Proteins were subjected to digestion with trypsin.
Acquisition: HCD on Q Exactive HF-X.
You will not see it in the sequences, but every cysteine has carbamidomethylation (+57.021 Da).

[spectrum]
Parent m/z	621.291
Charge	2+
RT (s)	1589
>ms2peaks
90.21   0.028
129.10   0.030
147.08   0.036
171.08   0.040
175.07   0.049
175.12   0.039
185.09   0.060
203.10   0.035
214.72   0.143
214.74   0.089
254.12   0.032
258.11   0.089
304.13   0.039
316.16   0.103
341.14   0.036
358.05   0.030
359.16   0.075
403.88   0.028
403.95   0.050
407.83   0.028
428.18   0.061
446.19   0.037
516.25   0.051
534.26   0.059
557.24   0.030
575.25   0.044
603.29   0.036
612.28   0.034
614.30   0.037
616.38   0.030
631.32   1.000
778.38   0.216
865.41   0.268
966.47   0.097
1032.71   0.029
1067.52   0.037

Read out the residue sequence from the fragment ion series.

From precursor m/z 621.291 and charge 2+, the neutral mass comes to 1240.567 Da.

y ladder from the C-terminus, baseline water + proton = 19.018:
y1 175.12: +156.10 = R
y? 534.26: +359.14 = a stretch that the mass alone does not identify
y? 631.32: +97.06 = P
y? 778.38: +147.06 = F
y? 865.41: +87.03 = S
y? 966.47: +101.06 = T
y? 1067.52: +101.05 = T
Last y ion to whole peptide (MH+): 174.05 = possibly S + S

Combined: [174.05 Da]TTSFP[359.14 Da]R. These steps give only the mass of each gap.

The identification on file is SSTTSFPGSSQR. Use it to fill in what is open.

SS weighs 174.064, for the gap of 174.05.
GSSQ weighs 359.144, for the gap of 359.14.
Calculated mass 1240.568 Da; observed 1240.567 Da.

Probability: 99%
Fragment matches: a2+ 147.08, b2+ 175.07, y1+ 175.12, internal TT-H2O 185.09, internal TT 203.10, b3-H2O+ 258.11, y6++ 316.16, b4-H2O+ 359.16, b5-H2O+ 446.19, y5-H2O+ 516.25, y5+ 534.26, precursor-H2O++ 612.28, y6-NH3+ 614.30, y6+ 631.32, y7+ 778.38, y8+ 865.41, y9+ 966.47, y10+ 1067.52